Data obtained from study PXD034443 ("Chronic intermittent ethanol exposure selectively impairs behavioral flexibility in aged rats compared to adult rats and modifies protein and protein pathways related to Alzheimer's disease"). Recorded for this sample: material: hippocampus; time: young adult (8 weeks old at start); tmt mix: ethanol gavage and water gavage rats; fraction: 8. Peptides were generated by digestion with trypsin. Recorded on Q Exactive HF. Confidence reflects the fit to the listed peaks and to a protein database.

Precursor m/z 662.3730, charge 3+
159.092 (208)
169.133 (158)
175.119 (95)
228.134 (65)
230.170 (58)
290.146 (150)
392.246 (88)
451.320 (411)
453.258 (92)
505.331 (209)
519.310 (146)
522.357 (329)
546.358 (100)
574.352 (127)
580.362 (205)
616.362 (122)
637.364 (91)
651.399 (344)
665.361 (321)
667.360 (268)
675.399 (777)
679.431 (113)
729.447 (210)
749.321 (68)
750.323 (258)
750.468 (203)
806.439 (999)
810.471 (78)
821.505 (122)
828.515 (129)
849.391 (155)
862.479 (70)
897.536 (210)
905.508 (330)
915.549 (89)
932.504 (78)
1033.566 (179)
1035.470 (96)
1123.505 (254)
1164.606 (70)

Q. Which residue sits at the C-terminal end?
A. Lysine (K)

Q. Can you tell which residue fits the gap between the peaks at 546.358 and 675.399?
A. For a gap of 129.041, the match is glutamate (E), with residue mass 129.043.

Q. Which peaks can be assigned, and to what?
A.
b5+	806.439
b4+	675.399
y1+	451.320
y3+	651.399
b6+	905.508
y2+	522.357
y2-NH3+	505.331
y4+	750.468
b7+	1033.566
y5+	821.505
b3+	546.358
b8+	1164.606
int(VQ)	228.134

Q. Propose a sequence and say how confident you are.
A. [TMTpro]-GALEMVQMAVEAK[TMTpro], 99%

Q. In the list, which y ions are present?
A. y1, y2, y3, y4 and y5.

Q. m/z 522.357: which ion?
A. The ion y2+ gives the peak at m/z 522.357; it corresponds to the last 2 residues (AK), charge 1+.